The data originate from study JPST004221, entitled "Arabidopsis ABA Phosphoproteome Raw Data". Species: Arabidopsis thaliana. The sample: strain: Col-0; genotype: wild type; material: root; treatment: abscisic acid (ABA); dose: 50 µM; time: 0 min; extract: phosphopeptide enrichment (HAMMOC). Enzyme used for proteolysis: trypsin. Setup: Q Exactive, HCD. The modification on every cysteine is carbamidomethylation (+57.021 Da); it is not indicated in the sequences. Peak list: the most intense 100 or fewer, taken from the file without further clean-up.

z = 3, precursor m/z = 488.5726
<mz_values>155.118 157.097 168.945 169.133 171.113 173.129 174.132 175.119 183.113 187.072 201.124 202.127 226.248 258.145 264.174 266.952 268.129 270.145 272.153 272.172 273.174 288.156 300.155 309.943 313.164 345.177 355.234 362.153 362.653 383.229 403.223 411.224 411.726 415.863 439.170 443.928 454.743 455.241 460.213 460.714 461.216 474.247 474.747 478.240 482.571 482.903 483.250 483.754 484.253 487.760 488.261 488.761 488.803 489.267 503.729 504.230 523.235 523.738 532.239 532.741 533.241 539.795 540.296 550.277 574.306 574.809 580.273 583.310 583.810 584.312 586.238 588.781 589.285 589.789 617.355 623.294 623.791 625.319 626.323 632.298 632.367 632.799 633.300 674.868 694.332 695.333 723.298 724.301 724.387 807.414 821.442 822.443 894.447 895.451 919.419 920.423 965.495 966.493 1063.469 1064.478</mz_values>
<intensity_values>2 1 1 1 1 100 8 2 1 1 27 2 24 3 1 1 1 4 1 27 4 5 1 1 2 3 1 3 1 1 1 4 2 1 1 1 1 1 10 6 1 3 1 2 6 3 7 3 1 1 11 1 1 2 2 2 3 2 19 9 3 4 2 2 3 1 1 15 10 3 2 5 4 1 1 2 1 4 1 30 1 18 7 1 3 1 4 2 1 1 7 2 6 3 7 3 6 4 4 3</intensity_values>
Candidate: SLSIGSPVHFS[Phospho]PR, 0.99
Mods: phosphorylation on S11; Elemental formula: C62H99N18O21P; Share of listed intensity explained: 83%; Residues the ladder does not order: S1-L2, P7-V8
Fragment assignments: 175.119 (y1), 272.172 (y2), 439.170 (y3), 586.238 (y4), 723.298 (y5), 362.153 (y5^2), 919.419 (y7), 460.213 (y7^2), 503.729 (y8^2), 1063.469 (y9), 532.239 (y9^2), 588.781 (y10^2), 632.298 (y11^2), 201.124 (b2), 288.156 (b3), 625.319 (y5-H3PO4), 313.164 (y5-H3PO4^2), 724.387 (y6-H3PO4), 821.442 (y7-H3PO4), 411.224 (y7-H3PO4^2), 454.743 (y8-H3PO4^2), 965.495 (y9-H3PO4), 483.250 (y9-H3PO4^2), 523.235 (y9-H2O^2), 539.795 (y10-H3PO4^2), 580.273 (y10-NH3^2), 583.310 (y11-H3PO4^2), 623.294 (y11-H2O^2), 183.113 (b2-H2O), 270.145 (b3-H2O), 383.229 (b4-H2O), 173.129 (a2), 482.571 (parent-H2O^3), 171.113 (internal IG), 258.145 (internal SIG), 345.177 (internal SIGS), 174.132 (a2 13C), 202.127 (b2 13C), 273.174 (y2 13C), 362.653 (y5^2 13C), 411.726 (y7-H3PO4^2 13C), 460.714 (y7^2 13C), 461.216 (y7^2 13C2), 482.903 (parent-H2O^3 13C), 483.754 (y9-H3PO4^2 13C), 484.253 (y9-H3PO4^2 13C2), 504.230 (y8^2 13C), 523.738 (y9-H2O^2 13C), 532.741 (y9^2 13C), 533.241 (y9^2 13C2), 540.296 (y10-H3PO4^2 13C), 583.810 (y11-H3PO4^2 13C), 584.312 (y11-H3PO4^2 13C2), 589.285 (y10^2 13C), 589.789 (y10^2 13C2), 623.791 (y11-H2O^2 13C), 626.323 (y5-H3PO4 13C), 632.799 (y11^2 13C), 633.300 (y11^2 13C2), 724.301 (y5 13C), 822.443 (y7-H3PO4 13C), 920.423 (y7 13C), 966.493 (y9-H3PO4 13C), 1064.478 (y9 13C)